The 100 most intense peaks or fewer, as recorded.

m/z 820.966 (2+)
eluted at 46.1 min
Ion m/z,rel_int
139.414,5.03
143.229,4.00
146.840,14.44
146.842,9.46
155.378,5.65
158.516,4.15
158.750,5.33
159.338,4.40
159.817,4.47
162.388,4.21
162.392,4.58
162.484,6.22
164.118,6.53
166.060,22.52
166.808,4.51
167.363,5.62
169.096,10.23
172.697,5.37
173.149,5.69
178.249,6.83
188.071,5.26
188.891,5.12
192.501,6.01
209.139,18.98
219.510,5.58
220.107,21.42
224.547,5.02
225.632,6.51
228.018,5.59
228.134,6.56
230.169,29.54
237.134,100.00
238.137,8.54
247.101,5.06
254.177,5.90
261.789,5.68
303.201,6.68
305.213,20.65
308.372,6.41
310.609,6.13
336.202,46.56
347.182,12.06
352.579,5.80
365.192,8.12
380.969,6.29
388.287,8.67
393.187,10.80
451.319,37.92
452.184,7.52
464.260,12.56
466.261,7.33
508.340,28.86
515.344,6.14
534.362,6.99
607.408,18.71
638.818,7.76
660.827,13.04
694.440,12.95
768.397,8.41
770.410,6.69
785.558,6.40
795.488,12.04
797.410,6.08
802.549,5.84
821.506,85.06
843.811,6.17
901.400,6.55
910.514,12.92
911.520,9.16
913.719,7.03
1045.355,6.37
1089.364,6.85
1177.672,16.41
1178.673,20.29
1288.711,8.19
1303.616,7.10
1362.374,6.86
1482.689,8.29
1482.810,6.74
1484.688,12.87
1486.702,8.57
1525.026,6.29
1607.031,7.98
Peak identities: 451.319 is y(1) +K[+304.2071], 607.408 is y(3) +GV, 694.440 is y(4) +S, 795.488 is y(5) +T, 910.514 is y(6) +D, 1177.672 is y(9) +PAV, 237.134 is b(2) +VH, 336.202 is b(3) +V, 464.260 is b(4) +Q, 1288.711 is y(10)-17, 209.139 is a(2), 365.192 is int. HVQ, 305.213 is whole tag, 238.137 is b(2) iso1, 911.520 is y(6) iso1, 1178.673 is y(9) iso1
What it could be: {"VHVQPAVDTSGVK[+304.2071]": "99%"}
Modifications: a TMTpro tag on K13
Formula: C66[13C]7H122N18[15N]2O22

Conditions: Organism: Homo sapiens. Recorded for this sample: strain: IMR-90; material: lung fibroblast culture supernatant (secretome); method: TMT multiplexed, Orbitrap Fusion Lumos; extract: tryptic peptides. Protease for the digest: trypsin.